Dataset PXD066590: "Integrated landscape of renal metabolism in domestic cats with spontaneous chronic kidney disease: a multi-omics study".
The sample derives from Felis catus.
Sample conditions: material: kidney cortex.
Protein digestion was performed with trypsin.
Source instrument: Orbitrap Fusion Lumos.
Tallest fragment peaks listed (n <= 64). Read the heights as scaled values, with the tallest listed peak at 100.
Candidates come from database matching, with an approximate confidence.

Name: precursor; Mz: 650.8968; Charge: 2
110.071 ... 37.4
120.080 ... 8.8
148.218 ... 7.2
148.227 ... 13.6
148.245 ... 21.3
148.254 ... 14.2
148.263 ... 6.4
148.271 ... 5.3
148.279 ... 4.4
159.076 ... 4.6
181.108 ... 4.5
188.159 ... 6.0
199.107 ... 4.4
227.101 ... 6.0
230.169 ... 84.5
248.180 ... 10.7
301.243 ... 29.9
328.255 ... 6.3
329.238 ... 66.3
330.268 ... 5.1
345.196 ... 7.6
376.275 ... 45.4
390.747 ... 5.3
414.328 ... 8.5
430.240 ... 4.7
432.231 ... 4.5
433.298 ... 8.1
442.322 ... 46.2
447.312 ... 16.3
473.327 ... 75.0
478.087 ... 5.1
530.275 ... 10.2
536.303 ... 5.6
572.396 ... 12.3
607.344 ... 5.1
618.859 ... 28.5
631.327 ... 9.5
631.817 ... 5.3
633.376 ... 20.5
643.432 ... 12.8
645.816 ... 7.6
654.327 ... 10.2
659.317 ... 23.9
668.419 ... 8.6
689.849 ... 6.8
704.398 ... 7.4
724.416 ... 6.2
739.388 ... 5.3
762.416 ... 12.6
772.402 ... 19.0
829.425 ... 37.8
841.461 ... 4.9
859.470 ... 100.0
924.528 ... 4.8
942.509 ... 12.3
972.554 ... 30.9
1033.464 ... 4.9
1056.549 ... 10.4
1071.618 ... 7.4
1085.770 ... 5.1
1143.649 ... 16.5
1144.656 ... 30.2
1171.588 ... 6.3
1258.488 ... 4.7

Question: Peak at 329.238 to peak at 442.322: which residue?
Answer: The separation is 113.084, consistent with leucine or isoleucine (L/I) at residue mass 113.084.

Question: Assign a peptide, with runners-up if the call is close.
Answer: (+229.16)-VLPEGEAK(+229.16) (prob. 99%)

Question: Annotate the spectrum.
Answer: 376.275 = y1 +K(+229.16); 447.312 = y2 +A; 633.376 = y4 +GE; 762.416 = y5 +E; 859.470 = y6 +P; 430.240 = y6^2; 972.554 = y7 +L; 329.238 = b1 +(+229.16)-V; 442.322 = b2 +L; 668.419 = b4 +PE; 841.461 = y6-H2O; 301.243 = a1; 414.328 = a2; 230.169 = cleaved tag

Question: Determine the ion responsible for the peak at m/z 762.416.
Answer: m/z 762.416 corresponds to y5, i.e. the last 5 residues (EGEAK), charge 1+.

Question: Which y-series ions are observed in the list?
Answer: y1, y2, y4, y5, y6 and y7.

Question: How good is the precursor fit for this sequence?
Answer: The expected m/z is 650.8975, making the error -1.0 ppm.

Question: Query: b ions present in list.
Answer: b1, b2 and b4.